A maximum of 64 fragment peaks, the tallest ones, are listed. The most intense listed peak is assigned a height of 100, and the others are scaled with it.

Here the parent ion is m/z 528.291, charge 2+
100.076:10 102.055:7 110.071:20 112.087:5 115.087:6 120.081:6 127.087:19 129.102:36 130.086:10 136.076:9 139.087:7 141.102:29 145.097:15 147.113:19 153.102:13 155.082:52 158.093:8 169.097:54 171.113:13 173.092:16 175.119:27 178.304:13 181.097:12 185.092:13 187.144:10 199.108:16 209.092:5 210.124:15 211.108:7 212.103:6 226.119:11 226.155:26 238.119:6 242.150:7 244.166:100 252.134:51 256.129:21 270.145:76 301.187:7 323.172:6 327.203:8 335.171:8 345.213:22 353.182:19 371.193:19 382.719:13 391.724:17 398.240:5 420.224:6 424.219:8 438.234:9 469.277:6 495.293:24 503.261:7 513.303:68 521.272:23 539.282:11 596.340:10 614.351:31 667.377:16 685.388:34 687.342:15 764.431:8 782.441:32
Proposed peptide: ATTPATPATPK
Confidence: 99%
Mods: none; Elemental formula: C46H78N12O16; Calculated mass: 1054.5659 Da; Explained intensity: 74%; Protein match: Calponin-homology (CH) domain-containing protein (O3P69_019218, A0AAW0SWZ8); Taxon: Scylla paramamosain
Matched peaks: 129.102 = y(1)-H2O, 130.086 = y(1)-NH3, 141.102 = internal PA-CO, 145.097 = a(2), 147.113 = y(1), 155.082 = b(2)-H2O, 169.097 = internal PA, 171.113 = internal TP-CO, 173.092 = b(2), 181.097 = internal TP-H2O, 199.108 = internal TP, 226.155 = y(2)-H2O, 244.166 = y(2), 252.134 = internal TPA-H2O, 256.129 = b(3)-H2O, 270.145 = internal TPA, 327.203 = y(3)-H2O, 345.213 = y(3), 353.182 = b(4)-H2O, 371.193 = b(4), 382.719 = y(8)-H2O^2+, 391.724 = y(8)^2+, 398.240 = y(4)-H2O, 424.219 = b(5)-H2O, 438.234 = internal PATPA, 495.293 = y(5)-H2O, 513.303 = y(5), 539.282 = internal PATPAT, 596.340 = y(6)-H2O, 614.351 = y(6), 667.377 = y(7)-H2O, 685.388 = y(7), 764.431 = y(8)-H2O, 782.441 = y(8)

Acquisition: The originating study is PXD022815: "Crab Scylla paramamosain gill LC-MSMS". Derived from Scylla paramamosain. Enzyme used for proteolysis: trypsin. Mass spectrometer Orbitrap Fusion Lumos, fragmentation HCD.